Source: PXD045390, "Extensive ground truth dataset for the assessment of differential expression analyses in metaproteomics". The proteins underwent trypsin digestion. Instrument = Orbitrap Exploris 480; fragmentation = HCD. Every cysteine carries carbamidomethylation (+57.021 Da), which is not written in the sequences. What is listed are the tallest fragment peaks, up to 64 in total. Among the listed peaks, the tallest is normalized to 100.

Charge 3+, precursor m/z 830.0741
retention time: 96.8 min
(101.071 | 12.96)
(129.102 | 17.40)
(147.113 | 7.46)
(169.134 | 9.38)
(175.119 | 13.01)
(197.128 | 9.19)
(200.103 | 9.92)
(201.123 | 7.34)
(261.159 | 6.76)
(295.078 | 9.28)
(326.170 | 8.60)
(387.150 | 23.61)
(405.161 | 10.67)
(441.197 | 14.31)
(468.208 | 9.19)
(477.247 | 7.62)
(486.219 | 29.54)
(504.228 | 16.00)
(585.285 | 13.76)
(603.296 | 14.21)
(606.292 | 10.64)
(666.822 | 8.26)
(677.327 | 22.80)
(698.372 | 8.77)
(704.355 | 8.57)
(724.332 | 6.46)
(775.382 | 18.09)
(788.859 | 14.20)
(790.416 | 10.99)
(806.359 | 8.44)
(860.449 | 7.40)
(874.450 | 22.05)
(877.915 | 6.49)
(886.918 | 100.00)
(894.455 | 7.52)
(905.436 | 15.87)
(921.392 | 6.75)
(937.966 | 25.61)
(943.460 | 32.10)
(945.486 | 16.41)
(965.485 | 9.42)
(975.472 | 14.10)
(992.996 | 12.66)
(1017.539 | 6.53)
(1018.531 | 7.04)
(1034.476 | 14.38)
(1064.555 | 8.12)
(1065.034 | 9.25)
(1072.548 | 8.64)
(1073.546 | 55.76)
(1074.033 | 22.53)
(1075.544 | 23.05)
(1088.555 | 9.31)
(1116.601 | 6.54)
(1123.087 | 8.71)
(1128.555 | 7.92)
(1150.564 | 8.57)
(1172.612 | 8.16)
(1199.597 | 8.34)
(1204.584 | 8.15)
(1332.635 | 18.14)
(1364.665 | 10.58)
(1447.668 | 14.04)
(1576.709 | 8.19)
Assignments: 175.119 (y1), 806.359 (y7), 921.392 (y8), 1034.476 (y9), 1204.584 (y11), 1332.635 (y13), 666.822 (y13(2+)), 1447.668 (y14), 724.332 (y14(2+)), 1576.709 (y15), 788.859 (y15(2+)), 886.918 (y17(2+)), 943.460 (y18(2+)), 992.996 (y19(2+)), 405.161 (b4), 504.228 (b5), 603.296 (b6), 877.915 (y17-H2O(2+)), 387.150 (b4-H2O), 486.219 (b5-H2O), 585.285 (b6-H2O), 698.372 (b7-H2O), 169.134 (int(PV-CO)), 197.128 (int(PV)), 200.103 (int(GAA)), 201.123 (int(TV)), 326.170 (int(PVE)), 441.197 (int(PVEN[Deamidated]))
Proposed peptides: {"SSETVVLPVEN[Deamidated]GAAVLDSDKDADR": "99%"}
Molecular formula: C103H170N28O43
Theoretical neutral mass: 2487.1977 Da
Precursor mass error: +1.1 ppm
Bonds covered: 12 of 23
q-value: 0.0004